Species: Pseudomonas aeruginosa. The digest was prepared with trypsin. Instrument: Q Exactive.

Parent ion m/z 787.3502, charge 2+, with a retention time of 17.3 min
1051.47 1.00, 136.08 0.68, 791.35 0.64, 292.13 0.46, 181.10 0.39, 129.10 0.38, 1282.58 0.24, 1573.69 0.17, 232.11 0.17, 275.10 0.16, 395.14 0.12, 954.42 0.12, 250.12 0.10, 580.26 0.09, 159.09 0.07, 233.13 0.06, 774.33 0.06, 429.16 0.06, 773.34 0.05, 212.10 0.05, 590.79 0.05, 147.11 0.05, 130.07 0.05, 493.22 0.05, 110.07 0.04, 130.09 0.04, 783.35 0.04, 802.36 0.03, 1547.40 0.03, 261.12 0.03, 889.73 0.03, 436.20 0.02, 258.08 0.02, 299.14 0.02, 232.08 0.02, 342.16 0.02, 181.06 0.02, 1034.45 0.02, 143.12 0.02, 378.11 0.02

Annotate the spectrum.
147.11 y1 +K | 250.12 y2 +C | 436.20 y3 +W | 493.22 y4 +G | 580.26 y5 +S | 791.35 y7 +PN | 954.42 y8 +Y | 1051.47 y9 +P | 1282.58 y11 +CK | 292.13 b2 +YQ | 395.14 b3 +C | 783.35 b6 +KPY | 129.10 y1-H2O | 130.09 y1-NH3 | 232.11 y2-H2O | 773.34 y7-H2O | 774.33 y7-NH3 | 1034.45 y9-NH3 | 275.10 b2-NH3 | 378.11 b3-NH3 | 1573.69 prec | 212.10 internal-PN | 232.08 internal-QC | 233.13 internal-PY-CO | 261.12 internal-PY | 299.14 internal-PNS | 136.08 imm(Y) | 159.09 imm(W)

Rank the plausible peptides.
YQCKPYPNSGWCK
Est. probability: 99%
Other contenders: -

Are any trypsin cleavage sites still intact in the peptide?
Count: 0.

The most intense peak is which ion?
The ion y9 gives the peak at m/z 1051.47; it corresponds to the last 9 residues (PYPNSGWCK), charge 1+.